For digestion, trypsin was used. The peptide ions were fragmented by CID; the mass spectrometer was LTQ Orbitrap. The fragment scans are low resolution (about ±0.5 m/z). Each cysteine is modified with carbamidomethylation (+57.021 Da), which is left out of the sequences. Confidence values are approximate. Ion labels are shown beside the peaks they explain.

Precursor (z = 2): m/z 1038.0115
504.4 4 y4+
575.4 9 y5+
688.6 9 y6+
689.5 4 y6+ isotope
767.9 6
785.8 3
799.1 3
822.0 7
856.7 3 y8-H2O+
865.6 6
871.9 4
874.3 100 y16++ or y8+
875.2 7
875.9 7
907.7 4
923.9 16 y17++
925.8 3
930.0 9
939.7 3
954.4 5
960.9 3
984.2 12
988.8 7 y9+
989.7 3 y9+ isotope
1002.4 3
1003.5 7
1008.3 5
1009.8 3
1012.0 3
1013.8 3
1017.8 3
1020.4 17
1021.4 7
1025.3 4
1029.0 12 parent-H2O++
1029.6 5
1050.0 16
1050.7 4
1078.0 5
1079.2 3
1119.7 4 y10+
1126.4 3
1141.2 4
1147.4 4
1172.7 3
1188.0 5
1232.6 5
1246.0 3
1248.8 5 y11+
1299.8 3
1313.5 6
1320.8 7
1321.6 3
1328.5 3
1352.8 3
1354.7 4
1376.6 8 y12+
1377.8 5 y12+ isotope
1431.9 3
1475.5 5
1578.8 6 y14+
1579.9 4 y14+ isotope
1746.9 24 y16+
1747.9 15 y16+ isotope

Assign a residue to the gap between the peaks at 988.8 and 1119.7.
Taking the difference yields 130.9, in agreement with methionine (M), residue mass 131.0.

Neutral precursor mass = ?
(m/z − 1.00728) × 2 = 2074.008 Da.

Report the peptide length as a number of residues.
19 residues in total.

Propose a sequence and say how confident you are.
QTVPASDQEMNSVLAELSR
How sure: confident
Not ruled out: none

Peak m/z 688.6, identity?
The peak at m/z 688.6 is y6+: the last 6 residues (LAELSR), charge 1+.

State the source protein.
Plexin-B1 (Plxnb1, Q8CJH3), residues 2042 to 2060.

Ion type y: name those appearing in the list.
y4, y5, y6, y9, y10, y11, y12, y14, y16 and y17.